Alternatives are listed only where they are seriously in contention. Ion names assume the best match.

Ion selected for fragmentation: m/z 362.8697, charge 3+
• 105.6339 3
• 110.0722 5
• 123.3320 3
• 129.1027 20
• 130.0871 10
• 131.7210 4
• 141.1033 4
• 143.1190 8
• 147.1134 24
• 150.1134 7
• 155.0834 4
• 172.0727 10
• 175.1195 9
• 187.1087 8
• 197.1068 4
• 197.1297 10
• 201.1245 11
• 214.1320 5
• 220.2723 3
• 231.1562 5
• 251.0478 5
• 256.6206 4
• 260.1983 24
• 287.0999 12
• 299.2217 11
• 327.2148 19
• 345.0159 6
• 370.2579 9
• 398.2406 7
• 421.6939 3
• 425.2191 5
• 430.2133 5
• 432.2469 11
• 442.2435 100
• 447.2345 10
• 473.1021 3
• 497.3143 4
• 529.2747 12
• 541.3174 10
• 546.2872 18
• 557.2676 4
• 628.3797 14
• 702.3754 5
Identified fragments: 147.1134: y1 +K; 260.1983: y2 +I; 432.2469: y4 +GD; 546.2872: y5 +N; 214.1320: b2 +RG; 327.2148: b3 +I; 442.2435: b4 +D; 541.3174: b5 +V; 129.1027: y1-H2O; 130.0871: y1-NH3; 197.1068: b2-NH3; 425.2191: b4-NH3; 299.2217: a3; 172.0727: internal NG; 287.0999: internal NGD
What it could be:
  RGIDVNGDIK	99%
PTMs: none
Precursor error: +4.0 ppm
Explained intensity: 62%
Cleavages seen: 7 of 9
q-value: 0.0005
Source protein: Dihydrolipoyl dehydrogenase, mitochondrial (LPD1, P09624)
Protein's organism: Saccharomyces cerevisiae
Measured neutral mass: 1085.587 Da
Stretches of unproven order: R1-G2, G7-D8

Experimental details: The analysed material came from Saccharomyces cerevisiae. The sample: material: mitochondria; genotype: wild type; method: Orbitrap Exploris 480, DDA positive mode. The sample was digested using trypsin. Fragmentation: HCD.